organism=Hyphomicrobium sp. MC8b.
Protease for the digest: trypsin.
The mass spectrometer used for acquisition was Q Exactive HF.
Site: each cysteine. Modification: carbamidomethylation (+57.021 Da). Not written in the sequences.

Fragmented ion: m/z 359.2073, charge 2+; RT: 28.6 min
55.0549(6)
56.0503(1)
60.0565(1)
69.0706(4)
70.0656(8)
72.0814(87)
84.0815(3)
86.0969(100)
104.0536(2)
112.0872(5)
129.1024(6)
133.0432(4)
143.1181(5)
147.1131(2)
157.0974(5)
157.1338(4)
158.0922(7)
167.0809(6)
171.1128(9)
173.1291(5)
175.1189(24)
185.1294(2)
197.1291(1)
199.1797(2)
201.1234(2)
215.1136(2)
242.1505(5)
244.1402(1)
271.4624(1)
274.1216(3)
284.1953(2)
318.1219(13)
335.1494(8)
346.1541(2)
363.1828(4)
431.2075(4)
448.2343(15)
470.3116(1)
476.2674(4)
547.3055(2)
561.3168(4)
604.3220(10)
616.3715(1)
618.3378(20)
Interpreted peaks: 175.12 = y1; 363.18 = y3; 476.27 = y4; 547.31 = y5; 604.32 = y6; 171.11 = b2; 242.15 = b3; 158.09 = y1-NH3; 215.11 = y2-NH3; 346.15 = y3-NH3; 143.12 = a2; 157.13 = internal-AI-CO; 185.13 = internal-AI; 86.10 = immonium L/I; 104.05 = immonium M; 112.09 = immonium R-NH3
Peptide matches:
1. IGAIMGR (secure, 99%)
PTMs: none | Explained intensity: 46% | Bond coverage: 5 of 6 | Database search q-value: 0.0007 | Observed mass: 716.400 Da